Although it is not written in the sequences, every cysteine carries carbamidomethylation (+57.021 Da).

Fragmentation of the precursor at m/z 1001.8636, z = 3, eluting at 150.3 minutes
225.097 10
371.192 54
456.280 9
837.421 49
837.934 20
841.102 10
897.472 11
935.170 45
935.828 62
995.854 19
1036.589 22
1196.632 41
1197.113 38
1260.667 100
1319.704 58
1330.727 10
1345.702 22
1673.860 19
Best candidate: AELGLGASDLFKKPEQPADSGKGFTLAQK (probable)
PTMs: none | Calculated mass: 3002.5713 Da | Precursor mass error: -0.8 ppm | Matched intensity: 73% | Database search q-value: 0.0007 | Neutral mass: 3002.569 Da | Order not fixed by the main ion series: A1-E2, G6-A7, S8-K13, P14-Q16, P17-D19, S20-K29
Fragment matches:
1260.67 → y24++
1319.70 → y13+
371.19 → b4+
837.42 → y16++
935.17 → y27+++
1196.63 → y22++
1036.59 → y10+
1345.70 → y26++
995.85 → precursor-H2O+++
1673.86 → y16+
1330.73 → b13+

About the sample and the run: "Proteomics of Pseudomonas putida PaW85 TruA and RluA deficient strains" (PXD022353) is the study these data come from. Sample source (organism): Pseudomonas putida KT2440. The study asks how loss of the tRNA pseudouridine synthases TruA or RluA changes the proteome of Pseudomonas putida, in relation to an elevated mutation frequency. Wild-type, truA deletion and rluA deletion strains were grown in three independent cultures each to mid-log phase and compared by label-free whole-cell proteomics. The sample: strain: PaW85 (KT2440 isogenic); material: whole cells; genotype: truA deletion; medium: M9 glucose + casamino acids; time: mid-log phase. Digestion was done with trypsin. Instrument for these spectra: LTQ Orbitrap XL.